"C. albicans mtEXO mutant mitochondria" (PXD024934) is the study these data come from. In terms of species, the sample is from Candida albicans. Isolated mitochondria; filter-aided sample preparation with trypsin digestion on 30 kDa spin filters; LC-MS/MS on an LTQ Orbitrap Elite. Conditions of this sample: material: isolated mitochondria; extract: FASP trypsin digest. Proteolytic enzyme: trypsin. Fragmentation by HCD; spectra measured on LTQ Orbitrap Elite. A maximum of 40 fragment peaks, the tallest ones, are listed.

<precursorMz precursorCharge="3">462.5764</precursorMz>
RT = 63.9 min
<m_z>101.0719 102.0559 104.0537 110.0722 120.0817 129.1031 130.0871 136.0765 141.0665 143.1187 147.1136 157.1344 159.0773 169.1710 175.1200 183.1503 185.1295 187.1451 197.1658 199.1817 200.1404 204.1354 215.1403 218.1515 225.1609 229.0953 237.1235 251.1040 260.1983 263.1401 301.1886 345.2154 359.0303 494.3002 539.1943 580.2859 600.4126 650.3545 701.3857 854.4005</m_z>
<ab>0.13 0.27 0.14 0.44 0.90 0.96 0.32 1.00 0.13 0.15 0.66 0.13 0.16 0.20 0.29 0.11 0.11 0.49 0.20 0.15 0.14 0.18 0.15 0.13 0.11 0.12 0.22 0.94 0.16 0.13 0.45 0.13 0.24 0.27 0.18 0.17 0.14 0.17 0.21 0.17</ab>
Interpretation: DYLNHVTIEPGK (confidence 0.90)
Molecular formula: C62H96N16O20; Theoretical neutral mass: 1384.6987 Da; Precursor error: +6.3 ppm; Intensity explained: 46%; Protein match: Altered inheritance of mitochondria protein 24, mitochondrial (AIM24, Q59L25); Taxon: Candida albicans; Neutral mass: 1384.707 Da
Peaks accounted for: imm. E = 102.0559, imm. H = 110.0722, y1-H2O = 129.1031, y1-NH3 = 130.0871, imm. Y = 136.0765, y1 = 147.1136, y2 = 204.1354, a2 = 251.1040, y3 = 301.1886